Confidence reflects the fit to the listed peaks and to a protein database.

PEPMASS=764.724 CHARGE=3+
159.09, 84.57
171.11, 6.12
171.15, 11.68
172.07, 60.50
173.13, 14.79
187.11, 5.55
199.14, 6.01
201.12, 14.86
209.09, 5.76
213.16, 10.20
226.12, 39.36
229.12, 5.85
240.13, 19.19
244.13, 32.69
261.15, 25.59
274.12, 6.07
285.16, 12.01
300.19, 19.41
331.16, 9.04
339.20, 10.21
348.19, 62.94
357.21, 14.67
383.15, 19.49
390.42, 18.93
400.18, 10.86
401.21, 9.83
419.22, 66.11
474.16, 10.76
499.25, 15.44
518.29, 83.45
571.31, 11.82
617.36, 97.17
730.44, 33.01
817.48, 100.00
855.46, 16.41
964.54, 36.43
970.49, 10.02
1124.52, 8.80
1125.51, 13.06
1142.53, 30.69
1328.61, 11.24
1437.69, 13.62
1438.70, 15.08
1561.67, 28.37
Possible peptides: {"GNLDVDKLN(deam)GDWFSIVVASNK": "confident, 98%"}
Explained intensity: 87%; Cleavages seen: 15 of 20; Measured neutral mass: 2291.150 Da
Peak identities: y2 (261.15) | y3 (348.19) | y4 (419.22) | y5 (518.29) | y6 (617.36) | y7 (730.44) | y8 (817.48) | y9 (964.54) | y13 (1437.69) | b2 (172.07) | b3 (285.16) | b4 (400.18) | b5 (499.25) | b8 (855.46) | b9 (970.49) | b11 (1142.53) | b12 (1328.61) | y2-NH3 (244.13) | y3-NH3 (331.16) | y4-H2O (401.21) | y7-NH3^2+ (357.21) | b4-NH3 (383.15) | b11-H2O (1124.52) | b11-NH3 (1125.51) | VA internal (171.11) | VV-CO internal (171.15) | SI-CO internal (173.13) | VV internal (199.14) | SI internal (201.12) | IV internal (213.16) | LD internal (229.12) | SIV internal (300.19) | N(deam)GDW internal (474.16) | Imm-W (159.09) | y13 isotope (1438.70)

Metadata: organism=Rattus norvegicus. The sample was digested using trypsin.